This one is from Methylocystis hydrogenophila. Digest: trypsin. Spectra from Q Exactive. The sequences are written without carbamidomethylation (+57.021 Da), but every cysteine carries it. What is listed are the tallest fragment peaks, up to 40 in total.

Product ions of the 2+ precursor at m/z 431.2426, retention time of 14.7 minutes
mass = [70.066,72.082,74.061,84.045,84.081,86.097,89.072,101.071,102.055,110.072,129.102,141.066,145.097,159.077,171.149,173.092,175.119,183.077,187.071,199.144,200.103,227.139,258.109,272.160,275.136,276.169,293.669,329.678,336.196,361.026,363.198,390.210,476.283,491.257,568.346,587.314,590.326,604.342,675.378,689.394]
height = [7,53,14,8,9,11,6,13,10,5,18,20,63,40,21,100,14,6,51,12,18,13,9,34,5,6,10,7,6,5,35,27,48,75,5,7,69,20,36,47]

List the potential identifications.
1. TAVVTGGTR	99%

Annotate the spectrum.
175.119 = y1 | 276.169 = y2 | 390.210 = y4 | 491.257 = y5 | 590.326 = y6 | 689.394 = y7 | 173.092 = b2 | 272.160 = b3 | 336.196 = y7-H2O^2+ | 74.061 = a1 | 145.097 = a2 | 141.066 = int TG-H2O | 159.077 = int TG | 171.149 = int VV-CO | 199.144 = int VV | 72.082 = imm(V)

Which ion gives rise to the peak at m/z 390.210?
The peak at m/z 390.210 belongs to y4, i.e. the last 4 residues (GGTR), charge 1+.